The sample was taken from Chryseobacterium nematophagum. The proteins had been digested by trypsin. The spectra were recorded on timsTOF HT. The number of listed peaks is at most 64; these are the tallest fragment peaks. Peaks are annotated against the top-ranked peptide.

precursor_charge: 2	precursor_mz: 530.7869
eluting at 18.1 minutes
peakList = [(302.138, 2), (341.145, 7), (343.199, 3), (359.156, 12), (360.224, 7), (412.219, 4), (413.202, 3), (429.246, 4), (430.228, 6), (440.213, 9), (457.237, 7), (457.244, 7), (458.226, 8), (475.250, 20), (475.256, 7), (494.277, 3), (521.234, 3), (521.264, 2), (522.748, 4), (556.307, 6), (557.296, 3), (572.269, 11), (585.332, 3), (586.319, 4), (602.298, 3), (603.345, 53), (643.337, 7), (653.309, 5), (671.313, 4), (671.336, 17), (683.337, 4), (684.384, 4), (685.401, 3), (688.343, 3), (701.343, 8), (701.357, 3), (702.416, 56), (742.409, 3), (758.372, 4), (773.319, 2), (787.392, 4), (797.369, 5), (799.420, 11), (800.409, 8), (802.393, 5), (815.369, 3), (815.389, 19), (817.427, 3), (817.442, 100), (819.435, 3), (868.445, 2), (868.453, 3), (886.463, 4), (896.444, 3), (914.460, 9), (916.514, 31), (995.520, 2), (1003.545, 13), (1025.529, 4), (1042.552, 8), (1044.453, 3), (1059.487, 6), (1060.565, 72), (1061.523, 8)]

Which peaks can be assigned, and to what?
817.442 (y7); 1060.565 (prec); 702.416 (y6); 603.345 (y5); 916.514 (y8); 475.250 (y4); 815.389 (b8); 1003.545 (y9); 359.156 (b4); 440.213 (b5-18); 914.460 (b9); 800.409 (y7-17); 458.226 (b5); 701.343 (b7); 341.145 (b4-18); 360.224 (y3); 457.237 (y4-18); 430.228 (a5); 683.337 (b7-18); 586.319 (b6); 787.392 (a8); 886.463 (a9); 343.199 (y3-17); 585.332 (y5-18); 896.444 (b9-18)

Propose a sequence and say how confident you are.
GSVDVKDNVK 99%

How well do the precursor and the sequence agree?
m/z calculated: 530.7853. Resulting error: +3.0 ppm.

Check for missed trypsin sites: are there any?
The enzyme failed to cut after K6, giving a count of 1.

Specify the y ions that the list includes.
y3, y4, y5, y6, y7, y8 and y9.

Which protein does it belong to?
PorT family protein (D1632_11095, A0A3M7LBI4), residues 133 to 142 (shared; other genes: 1).